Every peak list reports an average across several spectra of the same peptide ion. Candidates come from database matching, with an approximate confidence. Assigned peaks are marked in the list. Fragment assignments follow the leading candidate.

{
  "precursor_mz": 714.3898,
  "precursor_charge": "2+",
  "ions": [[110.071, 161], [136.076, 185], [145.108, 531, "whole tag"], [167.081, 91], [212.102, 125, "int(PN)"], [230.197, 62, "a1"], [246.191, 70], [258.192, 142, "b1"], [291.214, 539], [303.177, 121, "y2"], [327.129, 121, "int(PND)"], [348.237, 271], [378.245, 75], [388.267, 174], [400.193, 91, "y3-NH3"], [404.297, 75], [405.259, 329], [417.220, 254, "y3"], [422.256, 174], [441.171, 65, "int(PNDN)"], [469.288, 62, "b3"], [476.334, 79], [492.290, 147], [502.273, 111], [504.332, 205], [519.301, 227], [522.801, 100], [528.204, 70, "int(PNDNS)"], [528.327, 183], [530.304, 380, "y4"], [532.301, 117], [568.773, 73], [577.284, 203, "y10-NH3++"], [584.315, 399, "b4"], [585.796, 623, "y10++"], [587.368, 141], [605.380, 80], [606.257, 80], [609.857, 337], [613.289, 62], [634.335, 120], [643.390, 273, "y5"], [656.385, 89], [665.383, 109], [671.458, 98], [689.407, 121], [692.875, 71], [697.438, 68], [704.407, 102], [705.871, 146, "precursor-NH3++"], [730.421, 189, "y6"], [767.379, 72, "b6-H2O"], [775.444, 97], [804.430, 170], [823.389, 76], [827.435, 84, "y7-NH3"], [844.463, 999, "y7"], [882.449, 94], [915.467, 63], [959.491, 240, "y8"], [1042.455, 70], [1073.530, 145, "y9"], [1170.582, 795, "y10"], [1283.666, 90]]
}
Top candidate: (itraq4)-IPNDNSLLNQR - 99%
PTMs: an iTRAQ 4-plex tag on the N-terminus; Share of listed intensity explained: 53%

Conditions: Taxon: Plasmodium falciparum. Fragmentation method: HCD.